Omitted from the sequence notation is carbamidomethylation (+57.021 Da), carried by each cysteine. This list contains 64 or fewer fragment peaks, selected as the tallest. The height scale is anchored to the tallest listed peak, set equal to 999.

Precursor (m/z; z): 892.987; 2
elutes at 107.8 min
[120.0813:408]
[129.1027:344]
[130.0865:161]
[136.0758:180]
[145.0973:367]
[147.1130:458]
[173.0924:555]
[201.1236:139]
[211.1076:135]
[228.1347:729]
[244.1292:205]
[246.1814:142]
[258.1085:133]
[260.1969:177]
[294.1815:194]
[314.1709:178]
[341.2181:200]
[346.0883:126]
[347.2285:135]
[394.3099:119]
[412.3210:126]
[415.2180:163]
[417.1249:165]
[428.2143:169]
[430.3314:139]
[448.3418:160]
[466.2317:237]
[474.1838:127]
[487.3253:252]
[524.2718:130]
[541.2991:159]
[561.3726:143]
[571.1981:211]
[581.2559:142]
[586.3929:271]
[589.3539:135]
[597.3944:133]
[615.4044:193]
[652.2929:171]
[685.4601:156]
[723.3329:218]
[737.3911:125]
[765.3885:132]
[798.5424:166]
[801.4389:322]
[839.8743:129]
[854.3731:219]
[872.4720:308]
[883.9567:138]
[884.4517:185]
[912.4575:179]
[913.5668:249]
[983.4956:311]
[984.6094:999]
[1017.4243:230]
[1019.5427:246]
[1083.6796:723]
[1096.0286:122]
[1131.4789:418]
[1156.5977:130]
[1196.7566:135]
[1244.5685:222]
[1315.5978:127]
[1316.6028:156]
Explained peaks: 147.1130 y1, 260.1969 y2, 487.3253 y4, 586.3929 y5, 685.4601 y6, 798.5424 y7, 913.5668 y8, 984.6094 y9, 1083.6796 y10, 1196.7566 y11, 173.0924 b2, 244.1292 b3, 474.1838 b5, 129.1027 y1-H2O, 130.0865 y1-NH3, 571.1981 b6-H2O, 145.0973 a2, 258.1085 int AAD, 341.2181 int NIL, 346.0883 int DDD, 417.1249 int ADDD
Best hit: TAADDDLVADLVVNILK (99%)
Modifications: none
Formula: C78H133N19O28
Calculated monoisotopic mass: 1783.9567 Da
Share of listed intensity explained: 42%

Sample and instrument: Source species: Homo sapiens. Conditions of this sample: material: kidney tissue; method: LC-MS/MS, Q Exactive HF. The proteins had been digested by trypsin. The method of fragmentation was HCD.